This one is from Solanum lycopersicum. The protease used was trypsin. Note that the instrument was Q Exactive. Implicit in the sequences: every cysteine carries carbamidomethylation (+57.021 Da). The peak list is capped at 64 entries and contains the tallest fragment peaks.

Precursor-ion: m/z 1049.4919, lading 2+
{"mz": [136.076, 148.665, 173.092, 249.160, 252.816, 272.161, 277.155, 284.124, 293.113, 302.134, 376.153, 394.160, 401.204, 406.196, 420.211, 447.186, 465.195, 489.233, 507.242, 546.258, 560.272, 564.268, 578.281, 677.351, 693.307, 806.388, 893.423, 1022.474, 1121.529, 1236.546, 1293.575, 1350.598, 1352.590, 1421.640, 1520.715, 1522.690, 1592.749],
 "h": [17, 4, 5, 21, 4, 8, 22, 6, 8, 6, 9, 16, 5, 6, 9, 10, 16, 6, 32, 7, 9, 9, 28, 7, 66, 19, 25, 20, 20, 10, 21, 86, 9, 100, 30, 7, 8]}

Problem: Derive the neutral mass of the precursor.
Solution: 2096.969 Da [(m/z − 1.00728) × 2].

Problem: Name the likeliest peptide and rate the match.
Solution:
  IYETAVAGGDVESIGESSGEK, probability 99%

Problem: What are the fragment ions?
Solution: {"420.211": "y4", "693.307": "y7", "806.388": "y8", "893.423": "y9", "1022.474": "y10", "1121.529": "y11", "1236.546": "y12", "1293.575": "y13", "1350.598": "y14", "1421.640": "y15", "1520.715": "y16", "277.155": "b2", "406.196": "b3", "507.242": "b4", "578.281": "b5", "677.351": "b6", "489.233": "b4-H2O", "560.272": "b5-H2O", "249.160": "a2", "173.092": "TA internal", "272.161": "TAV internal", "284.124": "ETA-H2O internal", "293.113": "YE internal", "302.134": "ETA internal", "376.153": "YET-H2O internal", "394.160": "YET internal", "401.204": "ETAV internal", "465.195": "YETA internal", "136.076": "Imm-Y"}

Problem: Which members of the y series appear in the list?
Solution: y4, y7, y8, y9, y10, y11, y12, y13, y14, y15 and y16.

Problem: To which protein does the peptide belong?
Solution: Uncharacterized protein (LOC101267980, A0A3Q7GEL0), residues 177 to 197.

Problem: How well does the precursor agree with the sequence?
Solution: The calculated m/z is 1049.4948, so the error is -2.7 ppm.